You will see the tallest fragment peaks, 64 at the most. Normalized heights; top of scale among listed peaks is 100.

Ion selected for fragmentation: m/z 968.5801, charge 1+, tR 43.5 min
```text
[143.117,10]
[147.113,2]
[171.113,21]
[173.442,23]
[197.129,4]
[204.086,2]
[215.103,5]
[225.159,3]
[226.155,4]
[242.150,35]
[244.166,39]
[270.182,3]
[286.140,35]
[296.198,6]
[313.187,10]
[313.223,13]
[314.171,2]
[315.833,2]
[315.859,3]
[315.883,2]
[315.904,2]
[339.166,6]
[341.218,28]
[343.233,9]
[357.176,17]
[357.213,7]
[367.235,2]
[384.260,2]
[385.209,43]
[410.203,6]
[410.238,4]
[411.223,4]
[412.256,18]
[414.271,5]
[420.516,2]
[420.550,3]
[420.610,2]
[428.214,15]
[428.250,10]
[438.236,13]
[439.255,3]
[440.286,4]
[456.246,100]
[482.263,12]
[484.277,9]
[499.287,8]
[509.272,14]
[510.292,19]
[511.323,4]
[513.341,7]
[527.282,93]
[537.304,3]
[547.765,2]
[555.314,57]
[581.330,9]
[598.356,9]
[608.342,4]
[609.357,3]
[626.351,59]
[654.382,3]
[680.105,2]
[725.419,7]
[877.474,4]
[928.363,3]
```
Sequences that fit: {"AVAVDVAVPK": 0.99}
Modifications: none
Molecular formula: C44H77N11O13
Monoisotopic mass: 967.5702 Da
Protein: Hydroxyacylglutathione hydrolase-like protein (HAGHL, Q6PII5)
Protein's organism: Homo sapiens
Precursor neutral mass: 967.573 Da
Peak annotations:
143.117 → a2
147.113 → y1
171.113 → b2
197.129 → internal VP
215.103 → internal VD
226.155 → y2-H2O
242.150 → b3
244.166 → y2
270.182 → internal VAV
286.140 → internal AVD
313.223 → a4
314.171 → internal VDV
341.218 → b4
343.233 → y3
367.235 → internal VAVP
385.209 → internal VAVD
414.271 → y4
428.250 → a5
438.236 → b5-H2O
456.246 → b5
513.341 → y5
537.304 → b6-H2O
555.314 → b6
598.356 → a7
608.342 → b7-H2O
626.351 → b7
725.419 → b8

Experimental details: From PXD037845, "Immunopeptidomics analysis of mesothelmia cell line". Sample: Homo sapiens. The peptides were measured without protease digestion. The mass spectrometer used for acquisition was Orbitrap Fusion.